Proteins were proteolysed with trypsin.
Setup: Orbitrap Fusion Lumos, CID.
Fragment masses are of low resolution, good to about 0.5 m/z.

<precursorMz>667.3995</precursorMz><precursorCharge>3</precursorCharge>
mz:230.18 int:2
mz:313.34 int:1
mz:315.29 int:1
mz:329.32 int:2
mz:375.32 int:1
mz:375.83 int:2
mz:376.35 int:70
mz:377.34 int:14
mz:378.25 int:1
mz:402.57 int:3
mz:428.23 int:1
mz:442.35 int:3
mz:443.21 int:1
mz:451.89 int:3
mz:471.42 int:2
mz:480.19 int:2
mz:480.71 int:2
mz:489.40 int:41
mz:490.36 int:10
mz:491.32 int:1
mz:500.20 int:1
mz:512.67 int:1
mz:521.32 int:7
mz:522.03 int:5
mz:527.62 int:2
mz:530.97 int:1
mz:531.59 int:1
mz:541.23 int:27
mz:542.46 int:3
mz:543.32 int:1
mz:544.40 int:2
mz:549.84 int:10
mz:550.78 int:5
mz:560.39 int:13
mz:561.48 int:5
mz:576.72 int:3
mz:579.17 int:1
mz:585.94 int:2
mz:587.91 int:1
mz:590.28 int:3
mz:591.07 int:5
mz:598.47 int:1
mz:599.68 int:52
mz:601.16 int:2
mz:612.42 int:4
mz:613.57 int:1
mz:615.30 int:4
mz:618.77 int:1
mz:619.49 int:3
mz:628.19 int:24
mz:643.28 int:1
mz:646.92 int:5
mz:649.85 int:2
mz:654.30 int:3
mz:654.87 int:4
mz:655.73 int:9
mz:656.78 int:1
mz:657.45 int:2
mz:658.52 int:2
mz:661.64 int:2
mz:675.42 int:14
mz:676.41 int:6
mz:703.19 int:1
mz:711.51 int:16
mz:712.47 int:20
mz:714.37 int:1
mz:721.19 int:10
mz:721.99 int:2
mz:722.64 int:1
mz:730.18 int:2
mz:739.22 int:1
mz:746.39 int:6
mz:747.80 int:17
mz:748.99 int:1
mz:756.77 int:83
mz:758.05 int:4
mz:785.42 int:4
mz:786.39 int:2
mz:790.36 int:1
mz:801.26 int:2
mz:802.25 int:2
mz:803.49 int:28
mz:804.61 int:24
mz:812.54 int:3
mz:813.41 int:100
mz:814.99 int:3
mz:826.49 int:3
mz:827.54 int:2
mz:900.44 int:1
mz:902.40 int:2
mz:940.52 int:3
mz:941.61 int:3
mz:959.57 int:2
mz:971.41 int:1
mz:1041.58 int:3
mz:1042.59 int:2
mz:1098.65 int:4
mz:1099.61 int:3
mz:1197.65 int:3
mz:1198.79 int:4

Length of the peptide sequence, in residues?
Residues: 16.

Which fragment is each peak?
y1 +K[TMT6plex] 376.35; y2 +L 489.40; y3 +A 560.39; y4 +D 675.42; y5 +A 746.39; y6 +G 803.49; y7++ +V 451.89; b2 +[TMT6plex]-VL 442.35; b4 +VA 612.42; b5 +V 711.51; b6 +D 826.49; b7 +N 940.52; b8 +T 1041.58; b8++ 521.32; b9 +G 1098.65; b9++ 549.84; b10 +V 1197.65; b10++ 599.68; b11++ +G 628.19; b13++ +AD 721.19; b14++ +A 756.77; b15++ +L 813.41; y4-H2O 657.45; y6-H2O 785.42; y1 iso1 377.34; y2 iso1 490.36; y3 iso1 561.48; b4 iso1 613.57; y4 iso1 676.41; y6-H2O iso1 786.39; b6 iso1 827.54; b9 iso1 1099.61

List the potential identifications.
  [TMT6plex]-VLVAVDNTGVGADALK[TMT6plex] (confidence 99%)

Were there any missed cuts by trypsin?
None.